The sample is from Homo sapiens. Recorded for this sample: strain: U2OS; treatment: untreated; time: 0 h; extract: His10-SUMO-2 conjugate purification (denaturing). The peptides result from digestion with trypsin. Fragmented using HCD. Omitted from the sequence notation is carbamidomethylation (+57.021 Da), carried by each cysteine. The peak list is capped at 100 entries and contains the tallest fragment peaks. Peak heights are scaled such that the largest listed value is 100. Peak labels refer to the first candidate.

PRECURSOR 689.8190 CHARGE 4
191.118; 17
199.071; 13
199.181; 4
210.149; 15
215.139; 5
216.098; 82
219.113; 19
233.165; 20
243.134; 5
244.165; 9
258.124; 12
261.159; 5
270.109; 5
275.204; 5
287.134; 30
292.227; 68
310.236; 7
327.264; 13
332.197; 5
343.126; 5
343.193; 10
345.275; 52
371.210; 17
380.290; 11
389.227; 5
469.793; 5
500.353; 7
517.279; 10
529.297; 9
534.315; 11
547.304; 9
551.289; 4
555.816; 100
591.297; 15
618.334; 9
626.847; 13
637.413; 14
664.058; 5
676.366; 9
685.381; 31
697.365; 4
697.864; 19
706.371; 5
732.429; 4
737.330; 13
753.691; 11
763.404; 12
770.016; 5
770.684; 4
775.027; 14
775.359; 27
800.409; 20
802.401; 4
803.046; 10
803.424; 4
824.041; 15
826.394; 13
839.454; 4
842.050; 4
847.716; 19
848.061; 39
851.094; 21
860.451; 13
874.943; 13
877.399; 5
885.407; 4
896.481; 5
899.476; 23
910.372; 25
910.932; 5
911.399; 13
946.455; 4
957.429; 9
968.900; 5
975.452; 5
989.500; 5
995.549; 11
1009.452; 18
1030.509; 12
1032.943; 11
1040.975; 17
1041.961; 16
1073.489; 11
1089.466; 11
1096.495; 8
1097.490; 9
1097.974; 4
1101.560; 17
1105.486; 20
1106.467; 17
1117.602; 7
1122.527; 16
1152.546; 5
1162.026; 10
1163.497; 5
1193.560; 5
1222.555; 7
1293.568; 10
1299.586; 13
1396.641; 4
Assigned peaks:
* 275.204 = y2 +KK
* 685.381 = y5 +HCL
* 343.193 = y5^2
* 800.409 = y6 +D
* 899.476 = y7 +V
* 1030.509 = y8 +M
* 1101.560 = y9 +A
* 551.289 = y9^2
* 910.932 = y15^2
* 975.452 = y16^2 +E
* 1040.975 = y17^2 +M
* 1105.486 = y18^2 +E
* 737.330 = y18^3
* 1162.026 = y19^2 +I
* 775.027 = y19^3
* 824.041 = y20^3 +F
* 847.716 = y21^3 +A
* 216.098 = b2 +SQ
* 287.134 = b3 +A
* 1193.560 = b10
* 1073.489 = y18-CH4SO^2
* 1096.495 = y18-H2O^2
* 199.071 = b2-NH3
* 270.109 = b3-NH3
* 332.197 = internal-AFI
* 775.359 = y19^3 13C
Assignment: SQAFIEMETREDAM(+15.99)AMVDHCLKK 95%
Molecular formula: C114H186N32O39S4
Intensity explained: 31%
Bond coverage: 14 of 22
Order taken from the database: S1-Q2, T9-R10, E11-M14, H19-L21